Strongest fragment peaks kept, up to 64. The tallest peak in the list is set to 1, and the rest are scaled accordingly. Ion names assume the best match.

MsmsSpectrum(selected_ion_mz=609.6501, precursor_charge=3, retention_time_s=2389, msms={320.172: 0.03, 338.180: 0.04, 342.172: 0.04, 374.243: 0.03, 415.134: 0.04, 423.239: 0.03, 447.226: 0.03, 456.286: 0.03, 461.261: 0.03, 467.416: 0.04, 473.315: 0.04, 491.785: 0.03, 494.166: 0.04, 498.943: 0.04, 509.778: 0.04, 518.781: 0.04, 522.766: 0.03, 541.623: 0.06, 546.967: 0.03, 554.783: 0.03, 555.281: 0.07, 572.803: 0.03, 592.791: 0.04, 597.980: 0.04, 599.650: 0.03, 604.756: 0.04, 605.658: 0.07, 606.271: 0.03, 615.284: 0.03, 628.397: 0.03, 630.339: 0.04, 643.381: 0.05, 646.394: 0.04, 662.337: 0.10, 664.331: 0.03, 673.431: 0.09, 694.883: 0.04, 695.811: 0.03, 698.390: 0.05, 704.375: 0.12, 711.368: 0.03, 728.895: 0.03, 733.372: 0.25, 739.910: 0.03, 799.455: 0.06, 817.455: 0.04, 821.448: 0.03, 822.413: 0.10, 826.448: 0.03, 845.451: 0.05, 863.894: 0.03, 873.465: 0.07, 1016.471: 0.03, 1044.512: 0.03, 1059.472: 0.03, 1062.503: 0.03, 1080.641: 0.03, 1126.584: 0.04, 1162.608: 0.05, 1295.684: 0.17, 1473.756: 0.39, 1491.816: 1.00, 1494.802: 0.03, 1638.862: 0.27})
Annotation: [(704.375, "y6"), (817.455, "y7"), (1295.684, "y12"), (1491.816, "y14"), (1638.862, "y15"), (338.180, "y3-NH3"), (799.455, "y7-H2O"), (554.783, "y10-NH3²⁺")]
Interpretation: GMFPVGLGNHLTFTAHK (0.25)

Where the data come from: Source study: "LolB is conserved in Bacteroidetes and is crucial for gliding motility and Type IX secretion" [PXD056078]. Source species: Flavobacterium johnsoniae. Enzyme used for proteolysis: trypsin. Instrument | timsTOF Pro.